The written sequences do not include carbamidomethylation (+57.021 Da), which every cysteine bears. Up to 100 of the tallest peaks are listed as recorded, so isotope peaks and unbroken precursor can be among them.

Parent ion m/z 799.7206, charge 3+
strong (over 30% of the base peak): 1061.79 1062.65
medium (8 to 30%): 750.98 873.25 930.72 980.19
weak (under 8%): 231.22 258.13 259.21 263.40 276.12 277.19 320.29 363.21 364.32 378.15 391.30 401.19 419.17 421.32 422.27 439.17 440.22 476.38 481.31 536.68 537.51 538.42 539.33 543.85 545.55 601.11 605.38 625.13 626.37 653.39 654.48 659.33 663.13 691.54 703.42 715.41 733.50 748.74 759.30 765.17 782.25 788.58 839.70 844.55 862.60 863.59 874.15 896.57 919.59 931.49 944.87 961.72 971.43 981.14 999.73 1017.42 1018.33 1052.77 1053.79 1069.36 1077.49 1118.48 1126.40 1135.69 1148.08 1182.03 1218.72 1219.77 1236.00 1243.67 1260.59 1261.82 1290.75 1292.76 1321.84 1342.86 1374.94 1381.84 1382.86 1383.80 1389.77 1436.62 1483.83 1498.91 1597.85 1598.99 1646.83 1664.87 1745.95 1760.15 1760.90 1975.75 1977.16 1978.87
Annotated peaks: 733.50 [y6], 862.60 [y7], 691.54 [y11++], 873.25 [y14++], 930.72 [y15++], 980.19 [y16++], 1061.79 [y17++], 750.98 [y18+++], 276.12 [b2], 439.17 [b3], 538.42 [b4], 653.39 [b5], 1126.40 [b18++], 1052.77 [y17-H2O++], 440.22 [b3 isotope], 539.33 [b4 isotope], 654.48 [b5 isotope]
Top hit: FKYVDFTDYEQVEKEITDK
Confidence: confident
Modified residues: none; Precursor mass error: -1.0 ppm; Intensity explained: 61%; Backbone bonds with an ion: 9 of 18; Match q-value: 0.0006; Protein match: homocysteine desulfhydrase (NWMN_0351, A0A0H3KEB2); Position in protein: 114-132; Taxon: Staphylococcus aureus; Observed mass: 2396.140 Da; Order not fixed by the main ion series: F6-D8, Y9-V12, K14-D18

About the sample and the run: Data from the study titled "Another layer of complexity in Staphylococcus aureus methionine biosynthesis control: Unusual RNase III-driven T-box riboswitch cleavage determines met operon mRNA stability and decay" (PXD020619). The analysed material came from Staphylococcus aureus subsp. aureus str. Newman. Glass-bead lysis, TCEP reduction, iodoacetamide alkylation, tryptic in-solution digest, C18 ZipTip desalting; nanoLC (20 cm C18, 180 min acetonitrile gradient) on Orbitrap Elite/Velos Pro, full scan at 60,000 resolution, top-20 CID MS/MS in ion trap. Sample details: strain: Newman; material: cells; medium: chemically defined medium without methionine; treatment: methionine addition after methionine deprivation; dose: 10 mM methionine. Cleaved with trypsin. MS2 resolution: low (0.5 m/z tolerance).